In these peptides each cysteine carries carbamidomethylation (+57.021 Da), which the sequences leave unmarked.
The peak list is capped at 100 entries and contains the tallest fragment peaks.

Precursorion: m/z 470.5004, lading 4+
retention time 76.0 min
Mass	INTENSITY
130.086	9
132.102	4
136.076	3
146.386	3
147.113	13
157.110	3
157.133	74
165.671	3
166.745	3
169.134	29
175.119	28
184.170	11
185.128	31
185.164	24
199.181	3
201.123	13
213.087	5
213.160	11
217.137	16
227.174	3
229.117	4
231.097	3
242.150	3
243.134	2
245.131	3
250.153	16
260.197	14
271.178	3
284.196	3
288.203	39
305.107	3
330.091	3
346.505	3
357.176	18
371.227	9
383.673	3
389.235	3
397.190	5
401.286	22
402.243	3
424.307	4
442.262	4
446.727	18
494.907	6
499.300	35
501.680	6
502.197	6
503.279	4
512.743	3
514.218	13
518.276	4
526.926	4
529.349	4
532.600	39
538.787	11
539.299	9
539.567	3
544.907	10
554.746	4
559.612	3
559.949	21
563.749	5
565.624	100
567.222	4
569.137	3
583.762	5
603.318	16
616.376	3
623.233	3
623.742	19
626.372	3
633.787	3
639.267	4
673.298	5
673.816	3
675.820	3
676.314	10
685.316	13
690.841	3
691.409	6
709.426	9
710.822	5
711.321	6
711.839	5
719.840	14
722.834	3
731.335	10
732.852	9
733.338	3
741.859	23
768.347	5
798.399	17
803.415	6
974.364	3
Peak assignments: 175.119 is y1+, 288.203 is y2+, 401.286 is y3+, 529.349 is y4+, 803.415 is y6+, 514.218 is y8++, 685.316 is y11++, 741.859 is y12++, 798.399 is y13++, 185.128 is b2+, 284.196 is b3+, 271.178 is y2-NH3+, 626.372 is y5-NH3+, 676.314 is y11-H2O++, 732.852 is y12-H2O++, 733.338 is y12-NH3++, 157.133 is a2+
Best hit: ALVLLTQLADCNQLLR with a calcium ion in place of two protons (+37.947 Da); the site is not settled
Confidence in the match: highly likely
Protein match: Apolipophorin (PSYICH_LOCUS3168, A0A9P0CET2)
Protein positions: 73-88
Protein's organism: Psylliodes chrysocephalus
Observed mass: 1877.972 Da

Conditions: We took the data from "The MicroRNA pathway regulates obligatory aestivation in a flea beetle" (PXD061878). The sample was prepared from Psylliodes chrysocephalus. Sample conditions: material: whole body, adult females (pool of 4). Protease for the digest: trypsin. The peptide ions were fragmented by HCD; the mass spectrometer was Q Exactive.